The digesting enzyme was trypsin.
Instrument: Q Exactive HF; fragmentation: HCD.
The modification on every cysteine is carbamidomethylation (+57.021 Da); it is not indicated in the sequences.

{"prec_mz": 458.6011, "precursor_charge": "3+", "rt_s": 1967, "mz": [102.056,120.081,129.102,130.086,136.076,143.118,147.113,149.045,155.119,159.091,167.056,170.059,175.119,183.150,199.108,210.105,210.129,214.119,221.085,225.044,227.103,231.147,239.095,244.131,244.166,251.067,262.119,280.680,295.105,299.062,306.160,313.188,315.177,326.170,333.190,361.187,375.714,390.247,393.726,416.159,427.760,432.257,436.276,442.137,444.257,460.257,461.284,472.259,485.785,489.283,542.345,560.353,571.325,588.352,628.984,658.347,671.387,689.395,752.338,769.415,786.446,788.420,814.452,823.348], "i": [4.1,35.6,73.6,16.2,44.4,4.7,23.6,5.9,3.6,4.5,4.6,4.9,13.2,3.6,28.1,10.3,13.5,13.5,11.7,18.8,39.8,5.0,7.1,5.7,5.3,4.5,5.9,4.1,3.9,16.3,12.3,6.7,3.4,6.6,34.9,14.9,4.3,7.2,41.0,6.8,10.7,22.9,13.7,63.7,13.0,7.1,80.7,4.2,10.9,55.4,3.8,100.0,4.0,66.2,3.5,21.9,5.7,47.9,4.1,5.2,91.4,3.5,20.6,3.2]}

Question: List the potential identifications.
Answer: KFGGVVPEVASRK
Match confidence: 0.99

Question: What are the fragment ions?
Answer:
- 147.113: y1
- 390.247: y3
- 461.284: y4
- 231.147: y4 2+
- 560.353: y5
- 280.680: y5 2+
- 689.395: y6
- 786.446: y7
- 393.726: y7 2+
- 333.190: b3
- 489.283: b5
- 588.352: b6
- 814.452: b8
- 129.102: y1-H2O
- 130.086: y1-NH3
- 444.257: y4-NH3
- 542.345: y5-H2O
- 671.387: y6-H2O
- 769.415: y7-NH3
- 472.259: b5-NH3
- 571.325: b6-NH3
- 199.108: PE-CO internal
- 214.119: GGV internal
- 227.103: PE internal
- 262.119: FGG internal
- 313.188: GGVV internal
- 315.177: ASR internal
- 326.170: VPE internal
- 361.187: FGGV internal
- 102.056: imm. E
- 120.081: imm. F

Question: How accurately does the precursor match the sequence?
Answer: The deviation from the calculated m/z of 458.6015 is -0.9 ppm.

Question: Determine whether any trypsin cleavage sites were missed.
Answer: Total missed: 2 (after K1 and R12).

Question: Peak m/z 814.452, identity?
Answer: Ion b8 is the peak at m/z 814.452: the first 8 residues (KFGGVVPE), charge 1+.

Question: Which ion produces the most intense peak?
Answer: m/z 560.353 represents y5, namely the last 5 residues (VASRK), charge 1+.